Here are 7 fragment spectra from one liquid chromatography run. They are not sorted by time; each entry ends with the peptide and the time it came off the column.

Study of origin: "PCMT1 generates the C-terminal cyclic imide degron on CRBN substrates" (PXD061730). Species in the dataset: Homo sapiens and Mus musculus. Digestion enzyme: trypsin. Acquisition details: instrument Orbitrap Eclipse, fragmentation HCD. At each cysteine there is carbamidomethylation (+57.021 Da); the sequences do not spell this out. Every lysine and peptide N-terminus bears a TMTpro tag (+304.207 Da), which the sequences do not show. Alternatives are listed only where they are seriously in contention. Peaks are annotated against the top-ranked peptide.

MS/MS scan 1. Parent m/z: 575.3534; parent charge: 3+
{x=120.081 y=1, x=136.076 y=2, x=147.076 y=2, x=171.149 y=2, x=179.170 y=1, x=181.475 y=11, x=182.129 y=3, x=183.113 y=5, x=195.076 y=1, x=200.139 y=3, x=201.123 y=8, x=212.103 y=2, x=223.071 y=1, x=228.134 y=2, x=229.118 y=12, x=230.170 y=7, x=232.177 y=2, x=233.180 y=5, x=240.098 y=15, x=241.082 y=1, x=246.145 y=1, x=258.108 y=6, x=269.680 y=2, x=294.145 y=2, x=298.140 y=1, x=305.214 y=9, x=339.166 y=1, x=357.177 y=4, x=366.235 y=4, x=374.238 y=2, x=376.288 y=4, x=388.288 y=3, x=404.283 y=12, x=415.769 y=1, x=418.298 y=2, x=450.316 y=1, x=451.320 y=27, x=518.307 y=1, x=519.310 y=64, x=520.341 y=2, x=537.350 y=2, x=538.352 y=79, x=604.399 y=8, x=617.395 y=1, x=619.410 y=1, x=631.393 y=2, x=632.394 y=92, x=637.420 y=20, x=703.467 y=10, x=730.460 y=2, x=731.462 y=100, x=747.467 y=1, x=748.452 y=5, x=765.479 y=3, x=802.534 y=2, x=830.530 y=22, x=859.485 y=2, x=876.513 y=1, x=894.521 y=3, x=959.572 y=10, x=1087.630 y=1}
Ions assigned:
451.320 y(1) +K
538.352 y(2) +S
269.680 y(2)^2
637.420 y(3) +V
765.479 y(4) +Q
894.521 y(5) +E
404.283 b(1) +V
519.310 b(2) +D
632.394 b(3) +L
731.462 b(4) +V
830.530 b(5) +V
959.572 b(6) +E
1087.630 b(7) +Q
520.341 y(2)-H2O
619.410 y(3)-H2O
747.467 y(4)-H2O
748.452 y(4)-NH3
374.238 y(4)-H2O^2
876.513 y(5)-H2O
376.288 a(1)
604.399 a(3)
703.467 a(4)
802.534 a(5)
200.139 int QV-CO
201.123 int DL-CO
228.134 int QV
229.118 int DL
240.098 int EQ-H2O
258.108 int EQ
339.166 int VEQ-H2O
357.177 int VEQ
305.214 tag ion
Putative IDs: {"VDLVVEQVSK": "99%"}
tR = 120.6 min

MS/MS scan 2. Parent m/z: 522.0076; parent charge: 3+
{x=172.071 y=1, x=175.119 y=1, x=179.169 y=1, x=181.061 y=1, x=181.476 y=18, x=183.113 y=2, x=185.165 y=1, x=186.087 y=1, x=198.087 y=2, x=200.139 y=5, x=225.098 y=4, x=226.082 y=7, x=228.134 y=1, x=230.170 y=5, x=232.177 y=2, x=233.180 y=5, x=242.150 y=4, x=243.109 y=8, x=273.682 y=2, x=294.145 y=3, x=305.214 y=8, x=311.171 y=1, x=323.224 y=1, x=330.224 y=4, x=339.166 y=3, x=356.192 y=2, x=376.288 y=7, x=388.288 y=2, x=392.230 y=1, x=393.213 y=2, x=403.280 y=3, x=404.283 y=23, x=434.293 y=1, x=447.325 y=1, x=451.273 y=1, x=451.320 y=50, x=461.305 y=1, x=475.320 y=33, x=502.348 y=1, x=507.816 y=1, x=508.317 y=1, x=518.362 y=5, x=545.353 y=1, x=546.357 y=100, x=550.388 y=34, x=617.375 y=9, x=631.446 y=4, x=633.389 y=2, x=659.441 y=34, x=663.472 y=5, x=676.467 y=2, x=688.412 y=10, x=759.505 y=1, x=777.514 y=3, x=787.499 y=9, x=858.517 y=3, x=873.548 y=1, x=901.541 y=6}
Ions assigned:
451.320 y(1) +K
550.388 y(2) +V
663.472 y(3) +L
777.514 y(4) +N
545.353 y(7)^2 +ALQ
404.283 b(1) +V
475.320 b(2) +A
546.357 b(3) +A
659.441 b(4) +L
787.499 b(5) +Q
901.541 b(6) +N
434.293 y(1)-NH3
759.505 y(4)-H2O
376.288 a(1)
447.325 a(2)
518.362 a(3)
631.446 a(4)
873.548 a(6)
200.139 int NL-CO
228.134 int NL
242.150 int LQ
243.109 int QN
356.192 int LQN
305.214 tag ion
Putative IDs: {"VAALQNLVK": "99%"}
tR = 128.8 min

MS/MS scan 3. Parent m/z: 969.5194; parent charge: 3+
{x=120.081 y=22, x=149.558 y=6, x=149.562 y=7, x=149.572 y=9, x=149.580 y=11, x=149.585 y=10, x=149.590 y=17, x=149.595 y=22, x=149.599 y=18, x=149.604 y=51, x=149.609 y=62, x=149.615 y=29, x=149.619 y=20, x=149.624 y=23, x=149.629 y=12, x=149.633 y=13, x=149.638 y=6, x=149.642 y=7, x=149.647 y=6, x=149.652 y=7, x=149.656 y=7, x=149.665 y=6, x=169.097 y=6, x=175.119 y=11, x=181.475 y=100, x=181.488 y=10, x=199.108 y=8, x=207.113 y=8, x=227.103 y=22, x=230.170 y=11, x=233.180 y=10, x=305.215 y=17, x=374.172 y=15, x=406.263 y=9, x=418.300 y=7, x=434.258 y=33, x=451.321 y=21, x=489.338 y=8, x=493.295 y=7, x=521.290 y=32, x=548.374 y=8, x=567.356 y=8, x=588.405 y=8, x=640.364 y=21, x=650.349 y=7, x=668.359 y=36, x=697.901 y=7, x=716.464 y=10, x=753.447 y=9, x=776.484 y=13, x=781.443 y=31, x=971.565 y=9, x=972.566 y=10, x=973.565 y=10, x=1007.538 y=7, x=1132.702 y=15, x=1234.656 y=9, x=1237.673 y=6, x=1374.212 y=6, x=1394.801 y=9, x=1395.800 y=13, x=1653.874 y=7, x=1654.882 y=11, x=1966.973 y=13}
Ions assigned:
451.321 y(1) +K
776.484 y(4) +PEV
1132.702 y(7) +SIR
1394.801 y(9) +FD
697.901 y(9)^2
1653.874 y(12) +SGD
434.258 b(1) +E
521.290 b(2) +S
668.359 b(3) +F
781.443 b(4) +L
1007.538 b(6) +PE
650.349 b(3)-H2O
406.263 a(1)
493.295 a(2)
640.364 a(3)
753.447 a(4)
374.172 int PEF
120.081 Imm-F
305.215 tag ion
1395.800 y(9)+i
1654.882 y(12)+i
Putative IDs: {"ESFLPEFVSGDFDSIRPEVK": "99%"}
tR = 159.3 min

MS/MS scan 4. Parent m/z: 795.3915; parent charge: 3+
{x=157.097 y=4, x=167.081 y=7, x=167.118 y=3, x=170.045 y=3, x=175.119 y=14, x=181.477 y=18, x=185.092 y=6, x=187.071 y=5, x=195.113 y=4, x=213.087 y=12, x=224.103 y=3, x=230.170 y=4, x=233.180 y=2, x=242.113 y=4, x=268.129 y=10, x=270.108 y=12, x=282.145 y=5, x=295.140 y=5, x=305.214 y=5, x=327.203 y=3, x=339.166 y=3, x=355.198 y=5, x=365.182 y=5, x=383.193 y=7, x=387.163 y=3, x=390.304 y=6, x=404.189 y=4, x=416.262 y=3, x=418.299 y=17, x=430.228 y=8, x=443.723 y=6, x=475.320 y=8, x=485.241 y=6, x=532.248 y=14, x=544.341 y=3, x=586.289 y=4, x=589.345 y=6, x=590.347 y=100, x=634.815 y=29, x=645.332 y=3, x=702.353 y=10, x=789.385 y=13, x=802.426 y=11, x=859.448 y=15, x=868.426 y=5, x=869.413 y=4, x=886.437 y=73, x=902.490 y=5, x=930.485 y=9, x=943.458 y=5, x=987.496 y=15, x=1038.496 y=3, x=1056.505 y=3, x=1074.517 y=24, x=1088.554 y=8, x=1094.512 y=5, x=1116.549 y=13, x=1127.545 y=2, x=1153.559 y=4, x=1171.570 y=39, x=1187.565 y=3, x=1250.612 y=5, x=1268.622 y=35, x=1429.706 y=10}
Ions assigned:
175.119 y(1) +R
404.189 y(4) +GGD
532.248 y(6) +GA
645.332 y(7) +L
702.353 y(8) +G
789.385 y(9) +S
886.437 y(10) +P
443.723 y(10)^2
1074.517 y(12) +ST
1171.570 y(13) +P
586.289 y(13)^2
1268.622 y(14) +P
634.815 y(14)^2
418.299 b(1) +L
475.320 b(2) +G
590.347 b(3) +D
802.426 b(5) +PD
859.448 b(6) +G
930.485 b(7) +A
1116.549 b(9) +GE
387.163 y(4)-NH3
868.426 y(10)-H2O
869.413 y(10)-NH3
485.241 y(11)-H2O^2
1056.505 y(12)-H2O
1153.559 y(13)-H2O
1250.612 y(14)-H2O
390.304 a(1)
902.490 a(7)
1088.554 a(9)
157.097 int PS-CO
167.081 int PS-H2O
167.118 int PP-CO
185.092 int PS
187.071 int GE
195.113 int PP
213.087 int DP
224.103 int PSG-H2O
242.113 int PSG
270.108 int GDP
282.145 int PPS
355.198 int PSGL
383.193 int PPST
305.214 tag ion
Putative IDs: {"LGDPDGAGEPPSTPSGLGAGGDR": "99%"}
tR = 91.9 min

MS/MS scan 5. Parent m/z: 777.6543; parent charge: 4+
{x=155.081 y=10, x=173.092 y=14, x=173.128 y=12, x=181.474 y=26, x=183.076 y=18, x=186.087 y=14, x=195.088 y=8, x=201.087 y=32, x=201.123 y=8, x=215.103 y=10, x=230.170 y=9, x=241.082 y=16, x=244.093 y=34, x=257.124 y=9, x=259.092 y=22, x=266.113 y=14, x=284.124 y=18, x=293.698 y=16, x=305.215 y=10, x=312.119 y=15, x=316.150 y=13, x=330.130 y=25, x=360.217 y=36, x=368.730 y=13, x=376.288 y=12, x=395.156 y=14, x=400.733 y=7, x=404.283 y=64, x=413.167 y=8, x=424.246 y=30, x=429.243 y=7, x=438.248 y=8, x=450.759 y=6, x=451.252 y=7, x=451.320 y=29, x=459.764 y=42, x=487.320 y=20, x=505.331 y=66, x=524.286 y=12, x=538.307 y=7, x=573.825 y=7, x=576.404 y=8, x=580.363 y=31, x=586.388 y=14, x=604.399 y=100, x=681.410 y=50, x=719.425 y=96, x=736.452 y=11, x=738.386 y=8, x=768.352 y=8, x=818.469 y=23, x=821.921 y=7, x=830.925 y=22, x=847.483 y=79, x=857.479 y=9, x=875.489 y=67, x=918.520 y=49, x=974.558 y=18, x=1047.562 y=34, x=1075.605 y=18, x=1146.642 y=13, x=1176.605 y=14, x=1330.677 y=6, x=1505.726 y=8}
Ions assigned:
451.320 y(1) +K
580.363 y(2) +E
681.410 y(3) +T
818.469 y(4) +H
875.489 y(5) +G
438.248 y(5)^2
974.558 y(6) +V
1075.605 y(7) +T
538.307 y(7)^2
1146.642 y(8) +A
573.825 y(8)^2
738.386 y(11)^2 +AEE
830.925 y(13)^2 +GQ
404.283 b(1) +V
505.331 b(2) +T
604.399 b(3) +V
719.425 b(4) +D
847.483 b(5) +Q
918.520 b(6) +A
1047.562 b(7) +E
1176.605 b(8) +E
400.733 y(4)-H2O^2
857.479 y(5)-H2O
429.243 y(5)-H2O^2
821.921 y(13)-H2O^2
487.320 b(2)-H2O
586.388 b(3)-H2O
1330.677 b(10)-H2O
376.288 a(1)
576.404 a(3)
155.081 int AT-H2O
173.092 int AT
173.128 int TV-CO
183.076 int AE-H2O
186.087 int GQ
195.088 int GH
201.087 int AE
201.123 int TV
215.103 int VD
241.082 int EE-H2O
244.093 int DQ
257.124 int GQA
259.092 int EE
312.119 int AEE-H2O
316.150 int TVD
330.130 int AEE
305.215 tag ion
Putative IDs: {"VTVDQAEEATVGQAEEATVGHTEK": "99%"}
tR = 120.9 min

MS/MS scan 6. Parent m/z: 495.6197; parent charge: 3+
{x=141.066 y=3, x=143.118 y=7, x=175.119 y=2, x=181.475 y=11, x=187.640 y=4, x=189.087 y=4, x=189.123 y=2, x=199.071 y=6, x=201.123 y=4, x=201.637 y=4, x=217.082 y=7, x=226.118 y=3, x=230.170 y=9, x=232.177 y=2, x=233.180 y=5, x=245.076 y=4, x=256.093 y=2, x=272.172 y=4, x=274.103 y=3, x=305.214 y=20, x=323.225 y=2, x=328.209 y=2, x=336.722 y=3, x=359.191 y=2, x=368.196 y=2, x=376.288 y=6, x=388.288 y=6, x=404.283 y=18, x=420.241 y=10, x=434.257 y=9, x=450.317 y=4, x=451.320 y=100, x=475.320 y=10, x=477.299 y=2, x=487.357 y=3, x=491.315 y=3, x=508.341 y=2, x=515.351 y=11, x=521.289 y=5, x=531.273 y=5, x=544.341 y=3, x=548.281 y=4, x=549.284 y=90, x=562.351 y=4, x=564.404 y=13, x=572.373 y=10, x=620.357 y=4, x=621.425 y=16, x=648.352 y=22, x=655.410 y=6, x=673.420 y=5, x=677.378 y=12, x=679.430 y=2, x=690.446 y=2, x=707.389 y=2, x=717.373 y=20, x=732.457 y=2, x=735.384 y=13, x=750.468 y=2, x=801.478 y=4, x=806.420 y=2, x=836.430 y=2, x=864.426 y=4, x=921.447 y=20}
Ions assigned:
451.320 y(1) +K
564.404 y(2) +L
621.425 y(3) +G
750.468 y(4) +E
434.257 b(1) +E
549.284 b(2) +D
648.352 b(3) +V
735.384 b(4) +S
864.426 b(5) +E
921.447 b(6) +G
732.457 y(4)-H2O
531.273 b(2)-H2O
717.373 b(4)-H2O
521.289 a(2)
620.357 a(3)
707.389 a(4)
836.430 a(5)
189.087 int SE-CO
199.071 int SE-H2O
217.082 int SE
256.093 int SEG-H2O
274.103 int SEG
305.214 tag ion
Putative IDs: {"EDVSEGLK": "99%"}
tR = 81.4 min

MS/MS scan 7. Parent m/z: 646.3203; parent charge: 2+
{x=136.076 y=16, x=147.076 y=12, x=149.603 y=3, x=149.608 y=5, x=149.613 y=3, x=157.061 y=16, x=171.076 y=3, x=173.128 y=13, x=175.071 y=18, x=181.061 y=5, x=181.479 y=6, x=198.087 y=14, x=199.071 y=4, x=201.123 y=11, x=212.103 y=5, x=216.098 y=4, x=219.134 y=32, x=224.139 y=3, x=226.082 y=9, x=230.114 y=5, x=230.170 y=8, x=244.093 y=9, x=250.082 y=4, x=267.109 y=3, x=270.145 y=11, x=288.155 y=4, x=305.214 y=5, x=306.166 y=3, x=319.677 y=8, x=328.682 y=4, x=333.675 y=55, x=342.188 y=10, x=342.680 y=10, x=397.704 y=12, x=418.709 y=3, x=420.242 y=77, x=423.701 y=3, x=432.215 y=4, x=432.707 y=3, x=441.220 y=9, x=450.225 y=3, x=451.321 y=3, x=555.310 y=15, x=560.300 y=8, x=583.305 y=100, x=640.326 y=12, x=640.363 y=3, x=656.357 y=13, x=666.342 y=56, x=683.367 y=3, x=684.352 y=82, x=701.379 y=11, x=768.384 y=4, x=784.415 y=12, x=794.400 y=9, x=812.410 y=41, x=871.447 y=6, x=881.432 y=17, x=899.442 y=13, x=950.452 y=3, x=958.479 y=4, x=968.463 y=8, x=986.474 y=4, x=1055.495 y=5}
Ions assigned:
219.134 y(2) +SL
306.166 y(3) +S
420.242 b(1) +D
583.305 b(2) +Y
684.352 b(3) +T
812.410 b(4) +Q
899.442 b(5) +S
986.474 b(6) +S
201.123 y(2)-H2O
288.155 y(3)-H2O
666.342 b(3)-H2O
794.400 b(4)-H2O
881.432 b(5)-H2O
968.463 b(6)-H2O
1055.495 b(7)-H2O
555.310 a(2)
656.357 a(3)
784.415 a(4)
871.447 a(5)
958.479 a(6)
147.076 int SS-CO
157.061 int SS-H2O
175.071 int SS
198.087 int QS-H2O
212.103 int TQ-H2O
216.098 int QS
230.114 int TQ
136.076 Imm-Y
305.214 tag ion
Putative IDs: {"DYTQSSSSL": "99%"}
tR = 71.3 min